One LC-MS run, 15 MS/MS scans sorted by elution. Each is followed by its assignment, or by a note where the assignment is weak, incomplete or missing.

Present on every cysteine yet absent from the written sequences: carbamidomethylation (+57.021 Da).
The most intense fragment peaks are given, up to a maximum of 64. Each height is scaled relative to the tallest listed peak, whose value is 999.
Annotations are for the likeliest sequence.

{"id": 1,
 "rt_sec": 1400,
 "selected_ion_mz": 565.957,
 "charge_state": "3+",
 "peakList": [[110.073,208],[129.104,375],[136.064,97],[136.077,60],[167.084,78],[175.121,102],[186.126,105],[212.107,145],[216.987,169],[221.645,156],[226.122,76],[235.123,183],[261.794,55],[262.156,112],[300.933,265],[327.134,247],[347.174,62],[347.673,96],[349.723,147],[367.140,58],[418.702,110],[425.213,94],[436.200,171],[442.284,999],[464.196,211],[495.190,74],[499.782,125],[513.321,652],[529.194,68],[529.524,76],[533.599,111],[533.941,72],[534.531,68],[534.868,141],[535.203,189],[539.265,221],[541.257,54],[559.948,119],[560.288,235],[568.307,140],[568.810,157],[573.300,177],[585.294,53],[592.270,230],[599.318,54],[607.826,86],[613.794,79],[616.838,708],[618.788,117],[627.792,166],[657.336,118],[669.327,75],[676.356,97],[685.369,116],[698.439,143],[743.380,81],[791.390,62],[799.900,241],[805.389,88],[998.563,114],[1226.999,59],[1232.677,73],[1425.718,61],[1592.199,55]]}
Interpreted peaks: -
Suggested sequence: unidentified
Observed mass: 1694.849 Da

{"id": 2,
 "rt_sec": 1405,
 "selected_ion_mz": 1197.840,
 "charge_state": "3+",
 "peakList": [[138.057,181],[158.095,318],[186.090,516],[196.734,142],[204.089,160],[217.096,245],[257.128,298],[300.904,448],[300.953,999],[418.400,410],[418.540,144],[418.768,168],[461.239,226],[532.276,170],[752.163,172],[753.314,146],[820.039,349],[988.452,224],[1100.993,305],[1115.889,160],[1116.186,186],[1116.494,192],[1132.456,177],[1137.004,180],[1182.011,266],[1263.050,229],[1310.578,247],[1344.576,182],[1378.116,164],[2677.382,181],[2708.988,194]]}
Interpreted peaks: -
Suggested sequence: unidentified
Observed mass: 3590.498 Da

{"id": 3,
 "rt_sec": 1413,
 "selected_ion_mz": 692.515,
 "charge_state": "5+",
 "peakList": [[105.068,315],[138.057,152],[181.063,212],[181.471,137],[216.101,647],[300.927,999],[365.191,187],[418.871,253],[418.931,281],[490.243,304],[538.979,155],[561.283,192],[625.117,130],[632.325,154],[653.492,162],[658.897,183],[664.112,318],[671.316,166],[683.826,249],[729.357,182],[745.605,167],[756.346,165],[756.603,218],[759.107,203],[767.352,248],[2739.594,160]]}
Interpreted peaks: -
Suggested sequence: unknown
Observed mass: 3457.539 Da

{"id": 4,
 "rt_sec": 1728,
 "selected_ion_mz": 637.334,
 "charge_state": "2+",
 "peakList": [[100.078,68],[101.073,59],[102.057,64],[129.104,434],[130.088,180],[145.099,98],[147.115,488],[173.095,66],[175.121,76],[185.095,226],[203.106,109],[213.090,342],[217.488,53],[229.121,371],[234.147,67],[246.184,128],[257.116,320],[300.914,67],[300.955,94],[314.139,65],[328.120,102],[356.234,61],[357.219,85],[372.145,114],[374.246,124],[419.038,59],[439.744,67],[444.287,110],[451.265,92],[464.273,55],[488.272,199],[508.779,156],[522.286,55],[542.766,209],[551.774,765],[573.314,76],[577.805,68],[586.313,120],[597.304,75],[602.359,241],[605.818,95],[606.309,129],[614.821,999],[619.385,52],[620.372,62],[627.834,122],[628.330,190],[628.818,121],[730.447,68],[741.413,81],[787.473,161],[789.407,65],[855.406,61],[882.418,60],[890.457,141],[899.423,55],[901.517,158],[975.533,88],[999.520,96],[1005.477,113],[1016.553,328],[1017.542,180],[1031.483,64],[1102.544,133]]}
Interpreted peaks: -
Suggested sequence: unassigned
Observed mass: 1272.653 Da

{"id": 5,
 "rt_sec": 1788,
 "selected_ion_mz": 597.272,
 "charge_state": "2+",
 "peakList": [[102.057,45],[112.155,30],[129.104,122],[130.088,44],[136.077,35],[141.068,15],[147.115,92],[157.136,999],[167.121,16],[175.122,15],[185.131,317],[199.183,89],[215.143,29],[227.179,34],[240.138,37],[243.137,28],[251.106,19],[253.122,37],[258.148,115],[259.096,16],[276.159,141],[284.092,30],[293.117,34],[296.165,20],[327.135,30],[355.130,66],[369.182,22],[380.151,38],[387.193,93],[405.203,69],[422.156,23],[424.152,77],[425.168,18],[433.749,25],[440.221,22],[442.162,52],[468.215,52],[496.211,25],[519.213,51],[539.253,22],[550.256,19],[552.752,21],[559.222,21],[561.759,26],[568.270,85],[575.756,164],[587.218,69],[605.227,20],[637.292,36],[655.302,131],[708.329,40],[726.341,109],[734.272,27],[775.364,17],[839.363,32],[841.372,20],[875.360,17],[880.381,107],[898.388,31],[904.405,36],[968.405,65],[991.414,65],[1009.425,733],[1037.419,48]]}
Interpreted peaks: 276.159 [y2]; 258.148 [y2-H2O]; 147.115 [y1]; 355.130 [b3]; 468.215 [b4]; 130.088 [y1-NH3]; 327.135 [a3]
Suggested sequence: (-17.03)-QENLM(+15.99)MTAEK - very weak; (-17.03)-QENLMM(+15.99)TAEK - very weak
The doubt is over which residue is modified.
Observed mass: 1192.529 Da

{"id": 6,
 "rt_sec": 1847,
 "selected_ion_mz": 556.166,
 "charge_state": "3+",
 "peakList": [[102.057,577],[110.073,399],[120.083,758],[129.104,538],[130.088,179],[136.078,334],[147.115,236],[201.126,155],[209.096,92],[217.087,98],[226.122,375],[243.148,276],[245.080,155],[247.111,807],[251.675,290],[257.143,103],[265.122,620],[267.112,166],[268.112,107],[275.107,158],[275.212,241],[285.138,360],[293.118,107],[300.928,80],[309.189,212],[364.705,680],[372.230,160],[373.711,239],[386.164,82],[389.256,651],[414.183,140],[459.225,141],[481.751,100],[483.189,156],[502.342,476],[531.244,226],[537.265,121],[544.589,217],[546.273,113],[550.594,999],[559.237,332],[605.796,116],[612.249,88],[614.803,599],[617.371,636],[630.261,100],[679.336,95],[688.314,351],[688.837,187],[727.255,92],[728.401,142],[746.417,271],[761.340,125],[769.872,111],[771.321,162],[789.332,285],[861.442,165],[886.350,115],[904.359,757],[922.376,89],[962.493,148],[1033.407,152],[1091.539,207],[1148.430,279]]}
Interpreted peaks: -
Suggested sequence: no peptide assigned
Observed mass: 1665.476 Da

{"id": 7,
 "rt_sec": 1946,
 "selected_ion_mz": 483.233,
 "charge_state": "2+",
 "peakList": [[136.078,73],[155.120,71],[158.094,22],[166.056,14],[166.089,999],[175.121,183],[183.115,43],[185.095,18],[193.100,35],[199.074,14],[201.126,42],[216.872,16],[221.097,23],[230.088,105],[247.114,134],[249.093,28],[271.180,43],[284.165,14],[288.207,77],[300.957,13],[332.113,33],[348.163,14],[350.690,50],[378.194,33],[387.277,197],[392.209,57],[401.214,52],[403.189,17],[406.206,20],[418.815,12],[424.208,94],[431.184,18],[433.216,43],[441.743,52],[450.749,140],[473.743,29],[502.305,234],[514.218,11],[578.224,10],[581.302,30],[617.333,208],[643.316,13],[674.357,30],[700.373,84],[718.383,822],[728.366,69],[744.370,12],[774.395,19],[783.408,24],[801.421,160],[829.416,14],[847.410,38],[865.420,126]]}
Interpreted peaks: -
Suggested sequence: no peptide assigned
Observed mass: 964.451 Da

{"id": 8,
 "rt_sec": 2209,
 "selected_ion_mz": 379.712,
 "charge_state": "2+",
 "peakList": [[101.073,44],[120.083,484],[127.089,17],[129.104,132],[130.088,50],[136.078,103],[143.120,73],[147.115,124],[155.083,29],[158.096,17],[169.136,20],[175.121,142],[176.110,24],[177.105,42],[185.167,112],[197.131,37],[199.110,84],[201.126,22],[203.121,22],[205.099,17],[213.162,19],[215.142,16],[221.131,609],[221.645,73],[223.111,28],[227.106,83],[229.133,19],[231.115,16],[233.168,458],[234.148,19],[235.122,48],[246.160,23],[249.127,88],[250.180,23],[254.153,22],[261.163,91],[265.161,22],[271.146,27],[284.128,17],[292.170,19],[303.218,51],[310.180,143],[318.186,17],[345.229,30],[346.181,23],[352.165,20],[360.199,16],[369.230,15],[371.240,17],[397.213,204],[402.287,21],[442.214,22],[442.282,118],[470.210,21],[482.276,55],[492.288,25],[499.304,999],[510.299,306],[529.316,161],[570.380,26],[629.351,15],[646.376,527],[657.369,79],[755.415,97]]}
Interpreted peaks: -
Suggested sequence: no confident match
Observed mass: 757.409 Da

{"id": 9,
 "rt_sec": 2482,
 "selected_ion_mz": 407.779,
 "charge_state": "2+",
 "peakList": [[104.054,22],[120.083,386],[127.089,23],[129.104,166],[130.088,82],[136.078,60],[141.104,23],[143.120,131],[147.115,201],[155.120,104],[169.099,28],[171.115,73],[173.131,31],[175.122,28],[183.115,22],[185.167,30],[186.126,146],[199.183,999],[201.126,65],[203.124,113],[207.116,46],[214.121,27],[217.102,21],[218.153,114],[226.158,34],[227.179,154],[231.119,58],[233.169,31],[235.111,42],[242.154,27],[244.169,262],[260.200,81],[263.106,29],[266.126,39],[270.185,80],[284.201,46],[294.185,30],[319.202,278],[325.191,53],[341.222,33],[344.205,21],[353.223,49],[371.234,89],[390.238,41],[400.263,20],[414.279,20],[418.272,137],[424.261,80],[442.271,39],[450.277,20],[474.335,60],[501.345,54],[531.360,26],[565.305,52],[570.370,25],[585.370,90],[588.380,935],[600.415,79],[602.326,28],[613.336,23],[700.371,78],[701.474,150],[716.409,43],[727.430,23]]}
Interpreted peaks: 199.183 [a2]; 588.380 [y6]; 319.202 [y3]; 147.115 [y1]; 129.104 [y1-H2O]; 227.179 [b2]; 418.272 [y4]; 143.120 [internal-IG-CO]; 218.153 [y2]; 371.234 [internal-GIVT]; 130.088 [y1-NH3]; 270.185 [internal-GIV]; 171.115 [internal-IG]; 201.126 [y2-NH3]; 284.201 [b3]; 531.360 [y5]; 570.370 [y6-H2O]; 400.263 [y4-H2O]
Suggested sequence: LIGIVTAK - strong
Monoisotopic mass: 813.5324 Da | Bonds covered: 6 of 7 | Observed mass: 813.543 Da | Order taken from the database: none

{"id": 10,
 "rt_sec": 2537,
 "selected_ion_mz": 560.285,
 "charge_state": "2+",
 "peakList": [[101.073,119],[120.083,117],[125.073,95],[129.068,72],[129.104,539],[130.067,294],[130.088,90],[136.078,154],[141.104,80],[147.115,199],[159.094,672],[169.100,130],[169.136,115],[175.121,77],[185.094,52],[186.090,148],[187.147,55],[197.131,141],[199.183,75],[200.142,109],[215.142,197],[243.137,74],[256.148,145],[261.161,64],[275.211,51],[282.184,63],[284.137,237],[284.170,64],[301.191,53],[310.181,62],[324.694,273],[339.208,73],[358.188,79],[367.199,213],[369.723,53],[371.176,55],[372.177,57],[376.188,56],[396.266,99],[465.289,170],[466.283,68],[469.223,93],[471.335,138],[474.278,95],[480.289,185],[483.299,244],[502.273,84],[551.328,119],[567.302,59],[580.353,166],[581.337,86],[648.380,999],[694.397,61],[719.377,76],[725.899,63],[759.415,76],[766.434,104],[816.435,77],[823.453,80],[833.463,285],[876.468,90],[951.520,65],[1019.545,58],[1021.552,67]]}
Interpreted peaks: -
Suggested sequence: not identified
Observed mass: 1118.555 Da

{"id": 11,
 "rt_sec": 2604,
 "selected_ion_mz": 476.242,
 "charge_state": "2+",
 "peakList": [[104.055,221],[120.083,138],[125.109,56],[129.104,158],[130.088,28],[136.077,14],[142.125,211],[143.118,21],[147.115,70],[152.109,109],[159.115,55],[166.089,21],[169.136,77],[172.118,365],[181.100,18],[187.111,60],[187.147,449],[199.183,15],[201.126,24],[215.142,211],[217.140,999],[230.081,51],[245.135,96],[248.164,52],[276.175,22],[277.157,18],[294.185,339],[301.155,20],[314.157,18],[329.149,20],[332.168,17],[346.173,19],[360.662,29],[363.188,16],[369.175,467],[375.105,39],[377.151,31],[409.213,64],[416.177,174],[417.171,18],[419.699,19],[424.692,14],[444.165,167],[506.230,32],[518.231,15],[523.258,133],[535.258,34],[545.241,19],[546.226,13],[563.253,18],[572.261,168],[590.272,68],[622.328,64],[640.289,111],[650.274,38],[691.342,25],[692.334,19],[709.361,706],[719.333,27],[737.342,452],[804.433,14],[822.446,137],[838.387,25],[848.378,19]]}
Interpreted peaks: 369.175 [y7^2+]; 737.342 [y7]; 187.147 [a2]; 215.142 [b2]; 129.104 [y1-H2O]; 147.115 [y1]; 360.662 [y7-NH3^2+]; 130.088 [y1-NH3]; 719.333 [y7-H2O]; 838.387 [y8]; 419.699 [y8^2+]; 363.188 [y3]
Suggested sequence: LTTDSASEK - very weak
Observed mass: 950.469 Da

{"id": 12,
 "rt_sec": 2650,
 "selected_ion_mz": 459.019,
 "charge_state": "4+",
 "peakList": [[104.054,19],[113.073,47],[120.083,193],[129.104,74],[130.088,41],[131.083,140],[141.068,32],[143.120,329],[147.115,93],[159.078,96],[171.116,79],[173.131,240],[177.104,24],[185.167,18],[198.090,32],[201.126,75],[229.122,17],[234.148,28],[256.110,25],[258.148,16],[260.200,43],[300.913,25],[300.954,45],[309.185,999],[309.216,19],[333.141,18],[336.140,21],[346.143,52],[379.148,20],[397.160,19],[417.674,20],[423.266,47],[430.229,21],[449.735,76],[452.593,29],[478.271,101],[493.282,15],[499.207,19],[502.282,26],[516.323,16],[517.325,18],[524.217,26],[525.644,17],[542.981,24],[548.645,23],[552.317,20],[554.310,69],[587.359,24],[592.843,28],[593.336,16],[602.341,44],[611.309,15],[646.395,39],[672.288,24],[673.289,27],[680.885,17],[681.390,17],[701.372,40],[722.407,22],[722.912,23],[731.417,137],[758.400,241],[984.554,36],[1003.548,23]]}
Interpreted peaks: -
Suggested sequence: no peptide assigned
Observed mass: 1832.047 Da

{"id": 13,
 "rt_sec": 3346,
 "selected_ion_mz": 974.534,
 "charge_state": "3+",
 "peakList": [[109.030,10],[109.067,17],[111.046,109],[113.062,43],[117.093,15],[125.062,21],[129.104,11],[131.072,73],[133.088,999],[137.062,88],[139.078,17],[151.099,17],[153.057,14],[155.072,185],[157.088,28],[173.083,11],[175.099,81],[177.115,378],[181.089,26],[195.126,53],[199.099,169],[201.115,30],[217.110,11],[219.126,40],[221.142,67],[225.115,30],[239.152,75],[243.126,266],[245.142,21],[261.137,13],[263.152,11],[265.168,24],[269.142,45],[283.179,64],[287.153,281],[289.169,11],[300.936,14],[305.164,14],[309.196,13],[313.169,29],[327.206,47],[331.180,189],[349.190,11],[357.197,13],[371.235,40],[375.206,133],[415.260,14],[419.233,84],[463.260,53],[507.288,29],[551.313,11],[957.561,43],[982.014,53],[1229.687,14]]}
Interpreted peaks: -
Suggested sequence: no reliable match
Observed mass: 2920.580 Da

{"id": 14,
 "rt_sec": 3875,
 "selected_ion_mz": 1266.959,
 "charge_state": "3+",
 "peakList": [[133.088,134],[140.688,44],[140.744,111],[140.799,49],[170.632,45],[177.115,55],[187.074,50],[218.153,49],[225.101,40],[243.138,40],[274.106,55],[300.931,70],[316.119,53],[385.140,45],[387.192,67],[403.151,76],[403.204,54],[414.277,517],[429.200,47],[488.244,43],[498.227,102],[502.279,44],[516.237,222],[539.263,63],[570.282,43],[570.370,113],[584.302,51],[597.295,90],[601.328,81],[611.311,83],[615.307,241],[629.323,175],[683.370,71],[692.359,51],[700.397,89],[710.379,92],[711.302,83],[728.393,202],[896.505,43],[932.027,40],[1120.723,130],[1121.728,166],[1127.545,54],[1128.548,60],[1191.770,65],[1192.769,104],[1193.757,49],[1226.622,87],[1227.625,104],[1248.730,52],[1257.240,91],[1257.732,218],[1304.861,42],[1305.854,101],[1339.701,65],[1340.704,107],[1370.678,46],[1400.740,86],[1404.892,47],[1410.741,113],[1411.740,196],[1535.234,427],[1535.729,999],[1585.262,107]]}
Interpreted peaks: -
Suggested sequence: no confident match
Observed mass: 3797.855 Da

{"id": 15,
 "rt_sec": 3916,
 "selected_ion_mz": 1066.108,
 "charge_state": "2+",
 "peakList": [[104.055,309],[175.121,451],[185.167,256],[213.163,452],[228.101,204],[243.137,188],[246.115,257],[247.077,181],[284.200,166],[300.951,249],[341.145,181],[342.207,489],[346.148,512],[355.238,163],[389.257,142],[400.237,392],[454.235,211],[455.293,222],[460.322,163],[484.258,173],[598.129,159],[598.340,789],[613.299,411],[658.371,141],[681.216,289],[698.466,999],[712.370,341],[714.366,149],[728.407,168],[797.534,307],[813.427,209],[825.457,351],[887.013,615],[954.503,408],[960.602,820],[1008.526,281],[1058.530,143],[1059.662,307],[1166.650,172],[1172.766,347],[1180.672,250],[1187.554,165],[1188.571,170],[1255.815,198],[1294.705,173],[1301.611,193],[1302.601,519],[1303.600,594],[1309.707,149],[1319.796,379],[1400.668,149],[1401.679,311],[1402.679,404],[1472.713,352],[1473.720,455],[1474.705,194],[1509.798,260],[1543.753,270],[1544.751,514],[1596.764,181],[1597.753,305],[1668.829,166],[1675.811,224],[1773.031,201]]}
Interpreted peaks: 698.466 [y6]; 960.602 [y8]; 887.013 [y15^2+]; 175.121 [y1]; 1319.796 [y11]; 1172.766 [y10]; 104.055 [immonium M]; 797.534 [y7]; 1059.662 [y9]; 246.115 [b3]; 454.235 [internal-LPEN]; 228.101 [b3-H2O]; 1773.031 [y15]; 389.257 [y3]
Suggested sequence: SASLPENIM(+15.99)LVYVPIVLTR - strong
Monoisotopic mass: 2130.1759 Da | Bonds covered: 10 of 18 | From protein: Thiol reductant ABC exporter subunit CydC (cydC, A0A7Z8G5G8) | Location: 58-76 | Observed mass: 2130.201 Da | Order taken from the database: S1-S3, P5-I8, P14-V16, L17-T18

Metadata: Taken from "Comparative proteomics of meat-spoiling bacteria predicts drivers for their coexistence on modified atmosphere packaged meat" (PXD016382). Conditions of this sample: material: bacterial cells; medium: meat simulation medium; time: exponential growth phase. The proteins underwent trypsin digestion. Mass spectrometer Q Exactive HF-X, fragmentation HCD.